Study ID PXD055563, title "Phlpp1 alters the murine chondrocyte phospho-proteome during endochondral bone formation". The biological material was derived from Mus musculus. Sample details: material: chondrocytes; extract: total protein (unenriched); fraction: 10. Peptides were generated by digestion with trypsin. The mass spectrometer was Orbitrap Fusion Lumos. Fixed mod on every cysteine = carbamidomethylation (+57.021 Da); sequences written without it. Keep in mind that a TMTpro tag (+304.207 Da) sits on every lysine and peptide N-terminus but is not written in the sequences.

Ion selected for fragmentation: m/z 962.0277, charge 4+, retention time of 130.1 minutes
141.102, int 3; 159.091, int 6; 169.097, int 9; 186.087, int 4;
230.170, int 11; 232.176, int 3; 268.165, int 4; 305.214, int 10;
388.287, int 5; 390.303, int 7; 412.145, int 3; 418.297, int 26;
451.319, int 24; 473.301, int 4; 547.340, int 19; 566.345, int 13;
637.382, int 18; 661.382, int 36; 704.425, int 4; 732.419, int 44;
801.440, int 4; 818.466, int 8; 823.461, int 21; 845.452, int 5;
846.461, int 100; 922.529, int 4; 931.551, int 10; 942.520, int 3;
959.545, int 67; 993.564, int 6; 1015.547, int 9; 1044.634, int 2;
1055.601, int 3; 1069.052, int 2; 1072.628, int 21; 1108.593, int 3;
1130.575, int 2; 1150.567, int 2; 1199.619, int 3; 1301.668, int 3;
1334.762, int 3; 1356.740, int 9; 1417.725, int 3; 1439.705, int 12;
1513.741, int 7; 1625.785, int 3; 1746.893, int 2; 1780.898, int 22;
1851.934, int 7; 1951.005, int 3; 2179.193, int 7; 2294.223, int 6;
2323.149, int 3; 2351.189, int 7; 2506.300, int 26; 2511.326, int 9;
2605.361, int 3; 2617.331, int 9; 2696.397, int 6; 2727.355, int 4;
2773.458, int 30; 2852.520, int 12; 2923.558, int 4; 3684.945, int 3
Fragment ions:
451.319  y1
566.345  y2
637.382  y3
823.461  y4
922.529  y5
993.564  y6
1108.593  y7
1334.762  y9
1746.893  y12
2179.193  y13
2294.223  y14
2506.300  y16
2605.361  y17
2773.458  y19
418.297  b1
547.340  b2
661.382  b3
732.419  b4
846.461  b5
959.545  b6
1072.628  b7
2511.326  b17
2852.520  b20
2923.558  b21
942.520  b6-NH3
1055.601  b7-NH3
390.303  a1
704.425  a4
818.466  a5
931.551  a6
1044.634  a7
141.102  internal PA-CO
169.097  internal PA
186.087  internal NA
268.165  internal PAV
159.091  W immonium
305.214  cleaved tag
Shortlist:
1. IENANLIPAVPDDKFQDLLDAVWADK with a sodium ion in place of a proton (+21.982 Da) (unlocalised): 90%
Protein's organism: Mus musculus
Measured neutral mass: 3844.082 Da